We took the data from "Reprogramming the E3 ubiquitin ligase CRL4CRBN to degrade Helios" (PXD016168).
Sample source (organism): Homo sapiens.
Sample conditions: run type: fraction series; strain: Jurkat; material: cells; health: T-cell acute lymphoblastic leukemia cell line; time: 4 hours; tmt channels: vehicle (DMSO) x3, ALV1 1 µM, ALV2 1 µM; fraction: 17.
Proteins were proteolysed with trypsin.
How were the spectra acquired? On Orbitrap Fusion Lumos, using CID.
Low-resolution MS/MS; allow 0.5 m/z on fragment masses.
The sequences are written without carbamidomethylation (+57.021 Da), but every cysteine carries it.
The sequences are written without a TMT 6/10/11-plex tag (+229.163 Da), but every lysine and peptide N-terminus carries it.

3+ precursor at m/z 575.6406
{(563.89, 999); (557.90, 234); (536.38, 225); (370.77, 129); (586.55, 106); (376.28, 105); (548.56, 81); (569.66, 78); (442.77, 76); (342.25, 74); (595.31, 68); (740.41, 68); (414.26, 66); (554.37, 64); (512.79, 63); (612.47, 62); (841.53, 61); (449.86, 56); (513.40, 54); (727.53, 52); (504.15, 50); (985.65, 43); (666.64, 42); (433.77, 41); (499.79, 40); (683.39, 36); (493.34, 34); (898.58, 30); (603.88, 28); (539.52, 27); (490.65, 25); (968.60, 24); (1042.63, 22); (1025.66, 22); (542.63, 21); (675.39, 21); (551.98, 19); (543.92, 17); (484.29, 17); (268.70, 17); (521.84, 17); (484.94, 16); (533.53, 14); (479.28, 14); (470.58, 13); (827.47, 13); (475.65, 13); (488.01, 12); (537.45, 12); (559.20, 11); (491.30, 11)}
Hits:
1. ALVVDNGSGM[Oxidation]CK (almost certain, 99%)
Mods: oxidation on M10 | Mass error: -0.2 ppm | Explained intensity: 46% | Bonds covered: 9 of 11 | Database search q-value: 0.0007 | Measured neutral mass: 1723.900 Da
Fragment annotation:
y(3)++ 342.25
y(4)++ 370.77
y(1) 376.28
y(6)-H2O++ 433.77
y(6)++ 442.77
b(7)++ 449.86
b(8)++ 493.34
y(7)++ 499.79
b(9)-H2O++ 512.79
b(3) 513.40
y(2) 536.38
y(2) M+1 537.45
y(8)-H2O++ 548.56
b(10)-H2O++ 586.55
b(10)++ 595.31
b(4) 612.47
b(11)++ 675.39
y(3) 683.39
b(5) 727.53
y(4) 740.41
y(5) 827.47
b(6) 841.53
b(7) 898.58
b(8)-NH3 968.60
b(8) 985.65
b(9) 1042.63